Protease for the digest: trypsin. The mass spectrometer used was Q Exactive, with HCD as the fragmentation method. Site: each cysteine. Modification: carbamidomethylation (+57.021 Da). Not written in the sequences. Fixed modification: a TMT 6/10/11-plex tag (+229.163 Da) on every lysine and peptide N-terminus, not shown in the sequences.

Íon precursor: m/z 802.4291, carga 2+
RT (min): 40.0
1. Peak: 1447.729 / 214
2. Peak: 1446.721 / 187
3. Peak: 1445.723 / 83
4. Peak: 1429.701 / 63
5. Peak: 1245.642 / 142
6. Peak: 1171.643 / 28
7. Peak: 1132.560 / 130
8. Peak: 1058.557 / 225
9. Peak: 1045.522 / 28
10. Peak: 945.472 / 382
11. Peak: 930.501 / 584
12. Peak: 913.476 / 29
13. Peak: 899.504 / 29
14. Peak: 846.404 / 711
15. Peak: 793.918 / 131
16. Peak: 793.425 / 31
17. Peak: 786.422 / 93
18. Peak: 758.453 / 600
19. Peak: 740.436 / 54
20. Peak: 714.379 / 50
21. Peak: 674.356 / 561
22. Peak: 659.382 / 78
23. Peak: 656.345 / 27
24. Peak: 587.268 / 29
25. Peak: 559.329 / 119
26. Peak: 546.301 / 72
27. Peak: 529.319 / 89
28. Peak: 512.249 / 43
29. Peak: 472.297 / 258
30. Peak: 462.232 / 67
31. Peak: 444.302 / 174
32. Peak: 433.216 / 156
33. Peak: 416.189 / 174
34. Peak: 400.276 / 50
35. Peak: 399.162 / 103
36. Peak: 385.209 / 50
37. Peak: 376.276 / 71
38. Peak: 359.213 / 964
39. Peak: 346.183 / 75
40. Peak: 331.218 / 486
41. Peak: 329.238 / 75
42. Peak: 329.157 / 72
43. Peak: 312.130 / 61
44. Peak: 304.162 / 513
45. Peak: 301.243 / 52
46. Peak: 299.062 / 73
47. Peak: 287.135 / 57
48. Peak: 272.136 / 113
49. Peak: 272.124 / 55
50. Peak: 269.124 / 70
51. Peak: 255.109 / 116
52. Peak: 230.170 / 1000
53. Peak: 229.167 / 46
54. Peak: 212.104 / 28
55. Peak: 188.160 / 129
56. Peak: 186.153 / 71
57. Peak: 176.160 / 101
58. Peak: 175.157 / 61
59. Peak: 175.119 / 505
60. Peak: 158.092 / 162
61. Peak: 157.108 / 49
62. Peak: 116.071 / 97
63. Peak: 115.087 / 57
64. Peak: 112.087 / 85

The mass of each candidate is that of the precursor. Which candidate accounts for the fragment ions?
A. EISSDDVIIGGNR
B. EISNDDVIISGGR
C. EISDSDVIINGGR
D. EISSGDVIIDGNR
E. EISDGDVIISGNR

E - EISDGDVIISGNR. The number of matched b and y ions is 8 for A, 7 for B, 9 for C, 8 for D and 18 for E.

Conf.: very strong, 99%
Annotated peaks: 112.09: Imm-R-NH3, 157.11: y1-H2O, 158.09: y1-NH3, 175.12: y1, 230.17: intact tag, 272.12: internal GDV, 272.14: y2-NH3, 329.16: y3-NH3, 331.22: a1, 346.18: y3, 359.21: b1, 385.21: internal GDVI, 416.19: y4-NH3, 433.22: y4, 444.30: a2, 472.30: b2, 546.30: y5, 559.33: b3, 656.35: b4-H2O, 659.38: y6, 674.36: b4, 740.44: y7-H2O, 758.45: y7, 793.43: precursor-H2O++, 793.92: precursor-NH3++, 846.40: b6, 913.48: y9-NH3, 930.50: y9, 945.47: b7, 1045.52: y10, 1058.56: b8, 1132.56: y11, 1171.64: b9, 1245.64: y12